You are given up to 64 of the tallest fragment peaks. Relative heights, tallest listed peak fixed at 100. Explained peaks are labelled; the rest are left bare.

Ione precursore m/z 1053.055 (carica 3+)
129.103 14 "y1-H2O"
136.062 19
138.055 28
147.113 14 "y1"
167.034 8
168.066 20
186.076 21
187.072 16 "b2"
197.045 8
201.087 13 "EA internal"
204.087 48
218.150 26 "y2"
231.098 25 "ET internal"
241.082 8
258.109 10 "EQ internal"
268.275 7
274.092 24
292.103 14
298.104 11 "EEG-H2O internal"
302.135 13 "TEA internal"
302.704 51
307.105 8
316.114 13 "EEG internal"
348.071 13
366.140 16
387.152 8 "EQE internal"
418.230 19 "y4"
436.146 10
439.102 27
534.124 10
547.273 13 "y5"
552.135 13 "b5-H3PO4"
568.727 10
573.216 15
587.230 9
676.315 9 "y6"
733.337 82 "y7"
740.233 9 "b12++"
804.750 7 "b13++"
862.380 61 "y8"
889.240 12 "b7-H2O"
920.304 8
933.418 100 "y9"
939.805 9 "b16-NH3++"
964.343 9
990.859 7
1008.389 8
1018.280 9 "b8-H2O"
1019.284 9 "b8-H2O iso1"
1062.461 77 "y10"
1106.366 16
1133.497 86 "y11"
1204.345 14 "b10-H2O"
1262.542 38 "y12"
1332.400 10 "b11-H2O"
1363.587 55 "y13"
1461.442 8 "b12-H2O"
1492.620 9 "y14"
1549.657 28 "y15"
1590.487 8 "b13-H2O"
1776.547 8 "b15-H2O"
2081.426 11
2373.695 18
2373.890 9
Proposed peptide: EGS(+79.97)S(+79.97)EKEEGEQEEGETEAEAEGEEAEAK - 99%
Chemical formula: C117H183N31O67P2
Calculated monoisotopic mass: 3156.1341 Da
Intensity explained: 65%
Taxon: Homo sapiens
Precursor neutral mass: 3156.143 Da
Order taken from the database: E1-G2, S3-E12, A25-E26

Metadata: Source species: Homo sapiens. The sample: material: brain tissue, hippocampal formation; clinical group: Alzheimer's disease (Braak stage III-IV); extract: Fe(III)-IMAC phosphopeptide enrichment. Proteins were cut into peptides with trypsin. The peptide ions were fragmented by HCD; the mass spectrometer was Q Exactive HF.